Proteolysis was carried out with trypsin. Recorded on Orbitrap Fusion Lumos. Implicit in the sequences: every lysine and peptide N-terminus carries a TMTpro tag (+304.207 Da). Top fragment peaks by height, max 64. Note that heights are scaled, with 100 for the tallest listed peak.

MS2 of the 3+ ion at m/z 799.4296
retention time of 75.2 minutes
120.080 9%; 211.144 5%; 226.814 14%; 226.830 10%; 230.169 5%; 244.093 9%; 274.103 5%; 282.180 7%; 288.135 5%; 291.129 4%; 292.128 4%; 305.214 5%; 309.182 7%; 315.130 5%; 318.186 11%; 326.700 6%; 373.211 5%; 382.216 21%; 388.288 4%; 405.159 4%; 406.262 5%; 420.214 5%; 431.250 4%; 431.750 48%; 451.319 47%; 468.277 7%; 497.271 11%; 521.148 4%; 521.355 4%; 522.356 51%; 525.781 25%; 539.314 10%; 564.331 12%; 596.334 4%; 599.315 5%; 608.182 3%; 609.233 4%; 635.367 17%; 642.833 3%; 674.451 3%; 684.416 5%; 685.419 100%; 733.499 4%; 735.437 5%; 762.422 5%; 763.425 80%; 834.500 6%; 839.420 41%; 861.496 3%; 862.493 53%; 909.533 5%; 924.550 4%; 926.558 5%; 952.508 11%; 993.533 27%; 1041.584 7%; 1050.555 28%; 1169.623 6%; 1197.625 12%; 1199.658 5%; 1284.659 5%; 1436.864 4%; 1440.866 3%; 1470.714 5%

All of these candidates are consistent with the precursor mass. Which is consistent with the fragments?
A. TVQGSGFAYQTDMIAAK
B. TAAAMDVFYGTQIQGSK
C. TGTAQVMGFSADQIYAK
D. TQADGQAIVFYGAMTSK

C, that is, TGTAQVMGFSADQIYAK. Matched b and y ions: 3 for A, 2 for B, 16 for C and 2 for D.

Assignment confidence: firm
Interpreted peaks:
  451.319 y1
  522.356 y2
  685.419 y3
  926.558 y5
  1041.584 y6
  1199.658 y8
  406.262 b1
  564.331 b3
  635.367 b4
  763.425 b5
  862.493 b6
  993.533 b7
  1050.555 b8
  1197.625 b9
  1284.659 b10
  1470.714 b12
  909.533 y5-17
  834.500 a6
  1169.623 a9
  244.093 int. DQ
  274.103 int. SAD
  288.135 int. VMG
  292.128 int. GFS
  315.130 int. ADQ
  120.080 F immonium
  305.214 tag ion